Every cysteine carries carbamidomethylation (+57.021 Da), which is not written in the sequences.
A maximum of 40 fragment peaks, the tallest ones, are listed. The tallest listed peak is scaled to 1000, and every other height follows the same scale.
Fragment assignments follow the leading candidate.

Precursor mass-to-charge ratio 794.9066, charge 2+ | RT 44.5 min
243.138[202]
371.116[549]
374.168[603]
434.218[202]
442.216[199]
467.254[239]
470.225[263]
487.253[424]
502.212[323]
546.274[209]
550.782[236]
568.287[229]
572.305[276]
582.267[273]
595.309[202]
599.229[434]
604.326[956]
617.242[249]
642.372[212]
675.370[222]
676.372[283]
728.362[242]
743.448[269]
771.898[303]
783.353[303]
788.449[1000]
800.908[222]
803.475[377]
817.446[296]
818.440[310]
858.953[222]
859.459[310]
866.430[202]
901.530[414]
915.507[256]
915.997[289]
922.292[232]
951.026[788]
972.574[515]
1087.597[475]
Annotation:
  434.22 y4
  604.33 y6
  675.37 y7
  788.45 y8
  901.53 y9
  972.57 y10
  1087.60 y11
  502.21 b5
  617.24 b6
  371.12 b4-H2O
  599.23 b6-H2O
  783.35 b8-H2O
Proposed peptide: EGN[Deamidated]SIDAIIAGLTDAK
Certainty: 0.85
Precursor error: -0.3 ppm
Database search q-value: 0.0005

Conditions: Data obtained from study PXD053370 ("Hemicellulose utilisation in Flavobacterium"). The sample was taken from Flavobacterium sp. F52. Experimental condition: material: whole cells; medium: minimal A medium with glucose. Cleavage enzyme: trypsin. Data were collected on Orbitrap Fusion.